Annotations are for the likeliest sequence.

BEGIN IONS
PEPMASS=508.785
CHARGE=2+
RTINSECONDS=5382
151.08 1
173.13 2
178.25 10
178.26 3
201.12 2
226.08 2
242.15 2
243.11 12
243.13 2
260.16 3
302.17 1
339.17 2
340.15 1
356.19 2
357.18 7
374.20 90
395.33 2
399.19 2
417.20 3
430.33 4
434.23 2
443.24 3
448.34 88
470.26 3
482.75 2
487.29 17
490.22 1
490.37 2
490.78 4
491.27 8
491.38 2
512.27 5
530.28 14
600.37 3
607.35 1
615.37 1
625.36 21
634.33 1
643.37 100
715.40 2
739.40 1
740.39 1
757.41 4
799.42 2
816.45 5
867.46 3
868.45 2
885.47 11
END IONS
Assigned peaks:
ion	m/z
a2	173.13
b2	201.12
y2-18	242.15
int. NQ	243.11
y2-17	243.13
y2	260.16
b3	302.17
y3-18	356.19
y3-17	357.18
y3	374.20
b4-18	399.19
b4	417.20
y4-17	470.26
y4	487.29
b5-18	512.27
b5	530.28
y5	600.37
a6	615.37
b6-18	625.36
b6	643.37
y6	715.40
b7-18	739.40
b7-17	740.39
b7	757.41
y7-17	799.42
y7	816.45
b8-18	867.46
b8-17	868.45
b8	885.47
Assignment: SLTDLLNQL
Confidence in the match: very strong, 99%
PTMs: none | Molecular formula: C44H77N11O16 | Calculated mass: 1015.5550 Da | Bonds covered: 7 of 8 | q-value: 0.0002 | Protein: Nipped-B-like protein (NIPBL, Q6KC79) | Location: 18-26 | Neutral mass: 1015.555 Da | Residues the ladder does not order: S1-L2

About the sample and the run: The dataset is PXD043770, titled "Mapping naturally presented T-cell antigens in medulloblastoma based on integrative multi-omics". Species sampled: Homo sapiens. Conditions of this sample: material: brain tumor tissue; clinical group: medulloblastoma; extract: HLA class I immunoprecipitation (W6/32). The workflow contained no protease digestion step. Instrument = Orbitrap Fusion Lumos; fragmentation = CID.